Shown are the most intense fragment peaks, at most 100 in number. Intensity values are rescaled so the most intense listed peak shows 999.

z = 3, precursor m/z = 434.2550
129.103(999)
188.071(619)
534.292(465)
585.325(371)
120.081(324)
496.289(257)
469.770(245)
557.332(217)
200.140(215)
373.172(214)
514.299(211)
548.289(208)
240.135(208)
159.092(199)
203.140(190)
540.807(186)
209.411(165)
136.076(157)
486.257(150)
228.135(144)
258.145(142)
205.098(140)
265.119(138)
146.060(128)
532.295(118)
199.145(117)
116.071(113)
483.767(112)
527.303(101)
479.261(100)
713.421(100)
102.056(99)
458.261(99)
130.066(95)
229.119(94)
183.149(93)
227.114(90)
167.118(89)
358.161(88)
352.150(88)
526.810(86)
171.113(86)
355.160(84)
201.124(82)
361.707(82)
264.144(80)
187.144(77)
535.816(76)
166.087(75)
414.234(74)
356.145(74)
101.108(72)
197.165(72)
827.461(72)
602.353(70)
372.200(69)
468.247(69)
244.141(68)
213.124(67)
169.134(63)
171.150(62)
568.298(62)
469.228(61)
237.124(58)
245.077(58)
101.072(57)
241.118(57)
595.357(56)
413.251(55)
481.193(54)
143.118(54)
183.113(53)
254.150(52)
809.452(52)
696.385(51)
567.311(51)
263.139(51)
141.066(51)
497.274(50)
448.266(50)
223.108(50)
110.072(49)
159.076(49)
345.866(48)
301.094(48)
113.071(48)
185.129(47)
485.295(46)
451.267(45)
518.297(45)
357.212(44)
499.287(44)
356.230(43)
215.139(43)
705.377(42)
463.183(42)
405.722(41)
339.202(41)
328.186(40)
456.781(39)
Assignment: KEDLVKNLGTIA
Probability correct: 0.99
Mods: none; Theoretical neutral mass: 1299.7398 Da; Bonds covered: 8 of 11; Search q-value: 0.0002; Observed mass: 1299.743 Da
Marked peaks: 585.33 = b5, 557.33 = a5, 373.17 = b3, 240.14 = b2-H2O, 203.14 = y2, 540.81 = b10-H2O²⁺, 486.26 = b4, 258.15 = b2, 713.42 = b6, 102.06 = E immonium, 458.26 = a4, 358.16 = internal EDL, 355.16 = b3-H2O, 414.23 = b7²⁺, 356.15 = b3-NH3, 101.11 = a1, 827.46 = b7, 468.25 = b4-H2O, 568.30 = b5-NH3, 469.23 = b4-NH3, 241.12 = b2-NH3, 413.25 = internal KNLG, 809.45 = b7-H2O, 567.31 = b5-H2O, 185.13 = y2-H2O, 357.21 = b6²⁺, 499.29 = b9²⁺, 356.23 = internal KNL, 405.72 = b7-NH3²⁺, 328.19 = internal DLV

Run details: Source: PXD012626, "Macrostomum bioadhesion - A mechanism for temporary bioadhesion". Derived from Macrostomum lignano. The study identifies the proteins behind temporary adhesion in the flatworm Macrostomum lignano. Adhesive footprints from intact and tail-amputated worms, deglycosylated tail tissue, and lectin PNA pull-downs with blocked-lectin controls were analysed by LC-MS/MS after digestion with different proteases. Recorded for this sample: strain: DV1; material: tail tissue; extract: deglycosylated. Proteins were subjected to digestion with Lys-N. Precursors were fragmented using HCD; instrument: Q Exactive.